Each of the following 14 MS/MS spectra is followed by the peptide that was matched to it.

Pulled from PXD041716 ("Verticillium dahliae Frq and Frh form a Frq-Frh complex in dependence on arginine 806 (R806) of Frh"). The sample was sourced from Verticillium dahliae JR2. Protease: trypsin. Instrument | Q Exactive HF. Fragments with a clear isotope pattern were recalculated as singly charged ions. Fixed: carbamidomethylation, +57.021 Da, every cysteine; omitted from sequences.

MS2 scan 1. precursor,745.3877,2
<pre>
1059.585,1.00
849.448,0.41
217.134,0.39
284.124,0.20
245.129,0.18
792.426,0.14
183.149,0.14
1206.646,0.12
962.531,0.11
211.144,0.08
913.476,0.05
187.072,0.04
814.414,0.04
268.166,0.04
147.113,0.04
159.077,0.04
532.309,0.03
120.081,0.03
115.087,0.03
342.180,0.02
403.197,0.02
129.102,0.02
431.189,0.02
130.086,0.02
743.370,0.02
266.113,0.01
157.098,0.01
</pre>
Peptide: DAPFPLGPYSQAVK - 0.99
Elemental formula: C70H104N16O20; Intensity explained: 95%; Bond coverage: 8 of 13
Peak annotations: 147.11 (y(1) +K), 532.31 (y(5)), 792.43 (y(7) +PY), 849.45 (y(8) +G), 962.53 (y(9) +L), 1059.59 (y(10) +P), 1206.65 (y(11) +F), 187.07 (b(2) +DA), 284.12 (b(3) +P), 431.19 (b(4) +F), 129.10 (y(1)-18), 130.09 (y(1)-17), 266.11 (b(3)-18), 159.08 (a(2)), 403.20 (a(4)), 183.15 (internal PL-28), 211.14 (internal PL), 217.13 (internal PF-28), 245.13 (internal PF), 268.17 (internal PLG), 342.18 (internal PFP), 120.08 (immonium F)

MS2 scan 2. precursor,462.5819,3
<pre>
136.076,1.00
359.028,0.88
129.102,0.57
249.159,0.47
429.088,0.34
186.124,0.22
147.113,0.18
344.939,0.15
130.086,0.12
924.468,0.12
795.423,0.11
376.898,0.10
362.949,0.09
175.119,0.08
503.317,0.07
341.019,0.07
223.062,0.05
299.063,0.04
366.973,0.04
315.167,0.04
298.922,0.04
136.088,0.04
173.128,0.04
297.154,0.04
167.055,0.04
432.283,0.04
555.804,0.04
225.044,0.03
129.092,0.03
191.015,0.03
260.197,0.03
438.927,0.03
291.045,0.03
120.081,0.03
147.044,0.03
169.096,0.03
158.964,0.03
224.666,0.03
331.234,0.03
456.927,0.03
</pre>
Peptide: YIGKEYEATAIK - 0.99
Elemental formula: C64H100N14O20; Intensity explained: 56%; Bond coverage: 7 of 11
Peak annotations: 147.11 (y(1) +K), 260.20 (y(2) +I), 331.23 (y(3) +A), 432.28 (y(4) +T), 503.32 (y(5) +A), 795.42 (y(7) +YE), 924.47 (y(8) +E), 129.10 (y(1)-18), 130.09 (y(1)-17), 249.16 (a(2)), 186.12 (internal GK), 297.15 (internal GKE-18), 315.17 (internal GKE), 136.08 (immonium Y)

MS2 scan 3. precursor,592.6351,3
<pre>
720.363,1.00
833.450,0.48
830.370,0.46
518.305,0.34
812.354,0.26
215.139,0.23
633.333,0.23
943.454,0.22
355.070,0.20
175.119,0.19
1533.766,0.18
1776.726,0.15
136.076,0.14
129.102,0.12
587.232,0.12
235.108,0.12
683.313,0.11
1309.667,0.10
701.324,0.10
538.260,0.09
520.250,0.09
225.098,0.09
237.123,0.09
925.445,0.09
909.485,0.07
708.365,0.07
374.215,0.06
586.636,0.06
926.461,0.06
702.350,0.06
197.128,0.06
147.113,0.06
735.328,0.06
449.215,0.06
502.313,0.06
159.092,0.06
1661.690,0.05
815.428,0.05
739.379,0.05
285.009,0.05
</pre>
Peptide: EISHAYEILSDSQKR - 0.99
Elemental formula: C76H122N22O27; Intensity explained: 77%; Bond coverage: 10 of 14
Peak annotations: 175.12 (y(1) +R), 518.31 (y(4) +SQK), 633.33 (y(5) +D), 720.36 (y(6) +S), 833.45 (y(7) +L), 1309.67 (y(11)), 1533.77 (y(13) +SH), 538.26 (b(5)), 701.32 (b(6) +Y), 830.37 (b(7) +E), 943.45 (b(8) +I), 702.35 (y(6)-18), 449.22 (b(4)-18), 520.25 (b(5)-18), 683.31 (b(6)-18), 812.35 (b(7)-18), 925.45 (b(8)-18), 215.14 (a(2)), 586.64 (prec-18(3+)), 225.10 (internal SH), 235.11 (internal AY), 136.08 (immonium Y)

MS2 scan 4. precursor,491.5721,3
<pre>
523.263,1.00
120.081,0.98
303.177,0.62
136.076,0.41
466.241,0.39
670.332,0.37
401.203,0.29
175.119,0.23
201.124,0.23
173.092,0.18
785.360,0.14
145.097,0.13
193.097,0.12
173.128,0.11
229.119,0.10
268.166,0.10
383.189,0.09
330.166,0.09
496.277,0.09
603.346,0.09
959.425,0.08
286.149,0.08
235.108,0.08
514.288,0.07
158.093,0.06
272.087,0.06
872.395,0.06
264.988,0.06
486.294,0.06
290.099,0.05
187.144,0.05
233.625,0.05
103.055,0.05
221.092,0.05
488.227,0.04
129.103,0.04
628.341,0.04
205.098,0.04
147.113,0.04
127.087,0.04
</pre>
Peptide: ATLDISSDFGYGAR - 0.99
Elemental formula: C64H97N17O23; Intensity explained: 92%; Bond coverage: 10 of 13
Peak annotations: 175.12 (y(1) +R), 303.18 (y(3) +GA), 466.24 (y(4) +Y), 233.63 (y(4)(2+)), 523.26 (y(5) +G), 670.33 (y(6) +F), 785.36 (y(7) +D), 872.40 (y(8) +S), 959.43 (y(9) +S), 173.09 (b(2) +AT), 401.20 (b(4) +LD), 514.29 (b(5) +I), 158.09 (y(1)-17), 286.15 (y(3)-17), 268.17 (b(3)-18), 383.19 (b(4)-18), 496.28 (b(5)-18), 145.10 (a(2)), 486.29 (a(5)), 173.13 (internal IS-28), 193.10 (internal GY-28), 201.12 (internal IS), 205.10 (internal FG), 221.09 (internal GY), 229.12 (internal LD), 272.09 (internal SSD-18), 290.10 (internal SSD), 330.17 (internal TLD), 120.08 (immonium F), 136.08 (immonium Y)

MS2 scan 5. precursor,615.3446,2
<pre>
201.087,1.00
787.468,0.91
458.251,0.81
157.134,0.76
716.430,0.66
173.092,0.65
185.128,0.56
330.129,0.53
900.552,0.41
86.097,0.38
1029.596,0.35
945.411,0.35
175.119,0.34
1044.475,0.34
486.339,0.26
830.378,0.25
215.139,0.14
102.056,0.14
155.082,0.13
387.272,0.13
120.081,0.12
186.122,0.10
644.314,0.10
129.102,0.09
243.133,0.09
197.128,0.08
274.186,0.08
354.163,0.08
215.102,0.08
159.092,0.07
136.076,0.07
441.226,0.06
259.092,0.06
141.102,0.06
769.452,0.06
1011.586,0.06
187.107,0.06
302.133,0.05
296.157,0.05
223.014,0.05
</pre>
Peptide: AEELATEVIVR - 0.90
Elemental formula: C53H92N14O19; Intensity explained: 72%; Bond coverage: 8 of 10
Peak annotations: 175.12 (y(1) +R), 274.19 (y(2) +V), 387.27 (y(3) +I), 486.34 (y(4) +V), 716.43 (y(6) +TE), 787.47 (y(7) +A), 900.55 (y(8) +L), 1029.60 (y(9) +E), 201.09 (b(2) +AE), 330.13 (b(3) +E), 769.45 (y(7)-18), 1011.59 (y(9)-18), 173.09 (a(2)), 302.13 (a(3)), 157.13 (internal LA-28), 185.13 (internal LA), 215.14 (internal EL-28), 243.13 (internal EL), 259.09 (internal EE), 86.10 (immonium L/I), 102.06 (immonium E)

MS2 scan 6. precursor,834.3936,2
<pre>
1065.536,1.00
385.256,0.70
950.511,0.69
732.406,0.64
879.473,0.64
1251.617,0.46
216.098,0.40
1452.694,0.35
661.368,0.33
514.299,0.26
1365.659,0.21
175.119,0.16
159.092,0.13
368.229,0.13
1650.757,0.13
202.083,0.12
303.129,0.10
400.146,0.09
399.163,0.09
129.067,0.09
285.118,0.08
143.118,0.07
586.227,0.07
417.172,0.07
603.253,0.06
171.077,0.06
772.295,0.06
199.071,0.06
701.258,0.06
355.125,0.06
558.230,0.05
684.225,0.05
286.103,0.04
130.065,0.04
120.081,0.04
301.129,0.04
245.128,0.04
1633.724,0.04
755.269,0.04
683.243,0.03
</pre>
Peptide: TNSNWDAFAFEPIR - 0.99
Elemental formula: C76H106N20O23; Intensity explained: 91%; Bond coverage: 11 of 13
Peak annotations: 175.12 (y(1) +R), 385.26 (y(3) +PI), 514.30 (y(4) +E), 661.37 (y(5) +F), 732.41 (y(6) +A), 879.47 (y(7) +F), 950.51 (y(8) +A), 1065.54 (y(9) +D), 1251.62 (y(10) +W), 1365.66 (y(11) +N), 1452.69 (y(12) +S), 216.10 (b(2) +TN), 303.13 (b(3) +S), 417.17 (b(4) +N), 603.25 (b(5) +W), 368.23 (y(3)-17), 199.07 (b(2)-17), 285.12 (b(3)-18), 286.10 (b(3)-17), 399.16 (b(4)-18), 400.15 (b(4)-17), 586.23 (b(5)-17), 701.26 (b(6)-17), 772.30 (b(7)-17), 202.08 (internal NS), 301.13 (internal NW), 120.08 (immonium F), 159.09 (immonium W)

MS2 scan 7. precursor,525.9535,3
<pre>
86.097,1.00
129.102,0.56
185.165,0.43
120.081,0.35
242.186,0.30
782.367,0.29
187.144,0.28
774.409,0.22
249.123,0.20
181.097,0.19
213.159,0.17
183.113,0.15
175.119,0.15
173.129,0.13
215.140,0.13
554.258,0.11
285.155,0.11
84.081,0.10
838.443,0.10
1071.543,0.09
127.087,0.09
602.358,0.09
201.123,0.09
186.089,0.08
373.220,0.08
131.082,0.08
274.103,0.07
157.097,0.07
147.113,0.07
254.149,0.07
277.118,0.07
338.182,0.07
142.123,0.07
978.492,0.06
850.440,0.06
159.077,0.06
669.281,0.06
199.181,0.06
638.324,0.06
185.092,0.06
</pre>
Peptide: LTVANVQSDKFPTR - 0.90
Elemental formula: C69H114N20O22; Intensity explained: 36%; Bond coverage: 5 of 13
Peak annotations: 175.12 (y(1) +R), 373.22 (y(3) +PT), 850.44 (y(7)), 978.49 (y(8) +Q), 215.14 (b(2) +LT), 187.14 (a(2)), 285.16 (internal VAN), 84.08 (immonium K-17), 86.10 (immonium L/I), 120.08 (immonium F)

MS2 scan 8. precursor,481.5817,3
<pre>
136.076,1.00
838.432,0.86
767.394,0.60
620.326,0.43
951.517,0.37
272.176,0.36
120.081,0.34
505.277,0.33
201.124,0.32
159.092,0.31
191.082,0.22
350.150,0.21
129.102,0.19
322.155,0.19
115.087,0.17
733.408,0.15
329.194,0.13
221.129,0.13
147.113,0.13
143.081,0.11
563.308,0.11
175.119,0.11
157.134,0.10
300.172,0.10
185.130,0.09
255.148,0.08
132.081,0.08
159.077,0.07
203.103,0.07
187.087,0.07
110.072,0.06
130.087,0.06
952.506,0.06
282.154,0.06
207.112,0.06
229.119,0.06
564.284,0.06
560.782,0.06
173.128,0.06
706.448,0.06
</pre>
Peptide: AAYWIAFGPHGPR - 0.99
Elemental formula: C70H95N19O15; Intensity explained: 72%; Bond coverage: 8 of 12
Peak annotations: 175.12 (y(1) +R), 329.19 (y(3) +GP), 563.31 (y(5) +PH), 282.15 (y(5)(2+)), 620.33 (y(6) +G), 767.39 (y(7) +F), 838.43 (y(8) +A), 951.52 (y(9) +I), 143.08 (b(2) +AA), 255.15 (y(2)-17), 115.09 (a(2)), 157.13 (internal IA-28), 185.13 (internal IA), 272.18 (internal WI-28), 300.17 (internal WI), 322.16 (internal YW-28), 350.15 (internal YW), 110.07 (immonium H), 120.08 (immonium F), 136.08 (immonium Y), 159.09 (immonium W)

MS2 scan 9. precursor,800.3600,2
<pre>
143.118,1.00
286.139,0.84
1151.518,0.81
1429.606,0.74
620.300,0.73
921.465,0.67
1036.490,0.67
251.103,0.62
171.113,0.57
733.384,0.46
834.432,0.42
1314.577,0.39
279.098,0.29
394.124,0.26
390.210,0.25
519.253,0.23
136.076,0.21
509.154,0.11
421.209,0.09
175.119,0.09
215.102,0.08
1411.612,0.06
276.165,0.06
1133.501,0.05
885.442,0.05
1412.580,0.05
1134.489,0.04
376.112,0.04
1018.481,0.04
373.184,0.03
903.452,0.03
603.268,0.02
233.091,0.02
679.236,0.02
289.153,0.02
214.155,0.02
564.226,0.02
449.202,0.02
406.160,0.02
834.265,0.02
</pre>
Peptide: AVDYDDSTLTENTR - 0.99
Elemental formula: C65H102N18O29; Intensity explained: 97%; Bond coverage: 12 of 13
Peak annotations: 175.12 (y(1) +R), 276.17 (y(2) +T), 390.21 (y(3) +N), 519.25 (y(4) +E), 620.30 (y(5) +T), 733.38 (y(6) +L), 834.43 (y(7) +T), 921.47 (y(8) +S), 1036.49 (y(9) +D), 1151.52 (y(10) +D), 1314.58 (y(11) +Y), 1429.61 (y(12) +D), 171.11 (b(2) +AV), 286.14 (b(3) +D), 449.20 (b(4) +Y), 564.23 (b(5) +D), 373.18 (y(3)-17), 603.27 (y(5)-17), 903.45 (y(8)-18), 1018.48 (y(9)-18), 1133.50 (y(10)-18), 1134.49 (y(10)-17), 1412.58 (y(12)-17), 143.12 (a(2)), 421.21 (a(4)), 215.10 (internal VD), 251.10 (internal DY-28), 279.10 (internal DY), 394.12 (internal DYD), 509.15 (internal DYDD), 136.08 (immonium Y)

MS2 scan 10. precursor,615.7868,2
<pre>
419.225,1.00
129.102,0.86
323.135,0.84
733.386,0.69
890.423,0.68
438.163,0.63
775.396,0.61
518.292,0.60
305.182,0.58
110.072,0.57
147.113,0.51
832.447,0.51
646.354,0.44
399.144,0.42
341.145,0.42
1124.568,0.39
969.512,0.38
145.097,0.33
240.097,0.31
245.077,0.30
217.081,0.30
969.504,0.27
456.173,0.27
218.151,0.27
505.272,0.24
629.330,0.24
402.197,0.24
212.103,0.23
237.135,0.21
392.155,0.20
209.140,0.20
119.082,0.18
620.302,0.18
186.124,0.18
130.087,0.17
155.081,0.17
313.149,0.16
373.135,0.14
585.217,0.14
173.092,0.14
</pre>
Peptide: [Gln->pyro-Glu]-QGATDEQVNSAK - 0.90
Elemental formula: C49H79N15O22; Intensity explained: 70%; Bond coverage: 9 of 11
Peak annotations: 147.11 (y(1) +K), 218.15 (y(2) +A), 305.18 (y(3) +S), 419.23 (y(4) +N), 518.29 (y(5) +V), 646.35 (y(6) +Q), 775.40 (y(7) +E), 890.42 (y(8) +D), 240.10 (b(3) +[Gln->pyro-Glu]-QGA), 341.15 (b(4) +T), 456.17 (b(5) +D), 585.22 (b(6) +E), 129.10 (y(1)-18), 130.09 (y(1)-17), 402.20 (y(4)-17), 629.33 (y(6)-17), 323.14 (b(4)-18), 438.16 (b(5)-18), 212.10 (a(3)), 313.15 (a(4)), 145.10 (internal AT-28), 155.08 (internal AT-18), 173.09 (internal AT), 217.08 (internal TD), 245.08 (internal DE), 373.14 (internal DEQ)

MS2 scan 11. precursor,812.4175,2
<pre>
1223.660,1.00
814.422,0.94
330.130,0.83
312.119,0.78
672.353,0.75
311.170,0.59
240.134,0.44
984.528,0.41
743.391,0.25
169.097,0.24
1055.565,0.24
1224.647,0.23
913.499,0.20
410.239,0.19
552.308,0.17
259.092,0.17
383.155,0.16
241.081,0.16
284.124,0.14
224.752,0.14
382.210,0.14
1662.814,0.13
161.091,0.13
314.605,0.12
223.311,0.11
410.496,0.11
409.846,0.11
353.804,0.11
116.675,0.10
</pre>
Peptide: EEAAPAAAVAAPVEEAK - 0.99
Elemental formula: C70H114N18O26; Intensity explained: 81%; Bond coverage: 9 of 16
Peak annotations: 672.35 (y(6)), 743.39 (y(7) +A), 814.42 (y(8) +A), 913.50 (y(9) +V), 984.53 (y(10) +A), 1055.57 (y(11) +A), 1223.66 (y(13) +PA), 259.09 (b(2) +EE), 330.13 (b(3) +A), 241.08 (b(2)-18), 312.12 (b(3)-18), 383.16 (b(4)-18), 169.10 (internal AP), 240.13 (internal AAP), 311.17 (internal AAPA), 410.24 (internal PAAAV)

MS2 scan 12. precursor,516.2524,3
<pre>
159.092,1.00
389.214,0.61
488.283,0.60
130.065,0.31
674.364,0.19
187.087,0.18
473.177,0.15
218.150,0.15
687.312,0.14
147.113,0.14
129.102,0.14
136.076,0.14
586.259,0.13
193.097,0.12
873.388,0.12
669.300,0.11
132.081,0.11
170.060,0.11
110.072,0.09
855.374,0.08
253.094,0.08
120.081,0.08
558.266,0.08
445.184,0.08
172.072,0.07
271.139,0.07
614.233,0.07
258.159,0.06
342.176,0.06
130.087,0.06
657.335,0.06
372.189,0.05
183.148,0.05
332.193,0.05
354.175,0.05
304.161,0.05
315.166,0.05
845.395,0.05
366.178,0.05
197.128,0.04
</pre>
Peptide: GYDHITWWVGNAK - 0.99
Elemental formula: C73H99N19O19; Intensity explained: 81%; Bond coverage: 9 of 12
Peak annotations: 147.11 (y(1) +K), 218.15 (y(2) +A), 332.19 (y(3) +N), 389.21 (y(4) +G), 488.28 (y(5) +V), 674.36 (y(6) +W), 473.18 (b(4)), 586.26 (b(5) +I), 687.31 (b(6) +T), 873.39 (b(7) +W), 129.10 (y(1)-18), 130.09 (y(1)-17), 315.17 (y(3)-17), 372.19 (y(4)-17), 657.34 (y(6)-17), 669.30 (b(6)-18), 855.37 (b(7)-18), 193.10 (a(2)), 445.18 (a(4)), 558.27 (a(5)), 845.40 (a(7)), 172.07 (internal GN), 253.09 (internal DH), 271.14 (internal VGN), 342.18 (internal VGNA), 366.18 (internal DHI), 110.07 (immonium H), 136.08 (immonium Y), 159.09 (immonium W)

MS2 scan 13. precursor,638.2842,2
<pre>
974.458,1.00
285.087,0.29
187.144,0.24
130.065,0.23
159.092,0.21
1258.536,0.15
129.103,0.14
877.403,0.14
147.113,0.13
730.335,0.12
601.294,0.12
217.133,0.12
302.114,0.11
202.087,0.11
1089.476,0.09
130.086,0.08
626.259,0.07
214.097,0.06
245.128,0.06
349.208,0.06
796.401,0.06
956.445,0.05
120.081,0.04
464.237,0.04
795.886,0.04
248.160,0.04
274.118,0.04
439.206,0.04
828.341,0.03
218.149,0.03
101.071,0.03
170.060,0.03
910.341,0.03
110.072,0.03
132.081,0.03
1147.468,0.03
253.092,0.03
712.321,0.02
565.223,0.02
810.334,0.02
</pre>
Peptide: WDPFEHDTTK - 0.99
Elemental formula: C58H78N14O19; Intensity explained: 66%; Bond coverage: 9 of 9
Peak annotations: 147.11 (y(1) +K), 248.16 (y(2) +T), 349.21 (y(3) +T), 464.24 (y(4) +D), 601.29 (y(5) +H), 730.34 (y(6) +E), 877.40 (y(7) +F), 439.21 (y(7)(2+)), 974.46 (y(8) +P), 1089.48 (y(9) +D), 302.11 (b(2) +WD), 129.10 (y(1)-18), 130.09 (y(1)-17), 712.32 (y(6)-18), 956.45 (y(8)-18), 274.12 (a(2)), 217.13 (internal PF-28), 245.13 (internal PF), 253.09 (internal HD), 626.26 (internal PFEHD), 110.07 (immonium H), 120.08 (immonium F), 159.09 (immonium W)

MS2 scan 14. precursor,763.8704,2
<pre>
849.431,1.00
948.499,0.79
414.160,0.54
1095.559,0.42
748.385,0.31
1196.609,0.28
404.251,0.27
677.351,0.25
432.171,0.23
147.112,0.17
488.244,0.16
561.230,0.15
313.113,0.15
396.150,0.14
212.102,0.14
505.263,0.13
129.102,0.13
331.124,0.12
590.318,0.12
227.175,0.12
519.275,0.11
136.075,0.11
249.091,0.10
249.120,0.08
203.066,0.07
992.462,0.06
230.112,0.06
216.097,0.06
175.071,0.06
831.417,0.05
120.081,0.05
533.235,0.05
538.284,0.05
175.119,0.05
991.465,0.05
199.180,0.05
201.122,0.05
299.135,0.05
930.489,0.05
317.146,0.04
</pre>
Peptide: DSQTFVTASADGTVK - 0.99
Elemental formula: C64H103N17O26; Intensity explained: 83%; Bond coverage: 11 of 14
Peak annotations: 147.11 (y(1) +K), 404.25 (y(4) +GTV), 519.28 (y(5) +D), 590.32 (y(6) +A), 677.35 (y(7) +S), 748.39 (y(8) +A), 849.43 (y(9) +T), 948.50 (y(10) +V), 1095.56 (y(11) +F), 1196.61 (y(12) +T), 203.07 (b(2) +DS), 331.12 (b(3) +Q), 432.17 (b(4) +T), 129.10 (y(1)-18), 831.42 (y(9)-18), 930.49 (y(10)-18), 313.11 (b(3)-18), 414.16 (b(4)-18), 561.23 (b(5)-18), 175.07 (a(2)), 201.12 (internal VT), 212.10 (internal QT-18), 216.10 (internal SQ), 230.11 (internal QT), 299.14 (internal SQT-18), 317.15 (internal SQT), 120.08 (immonium F)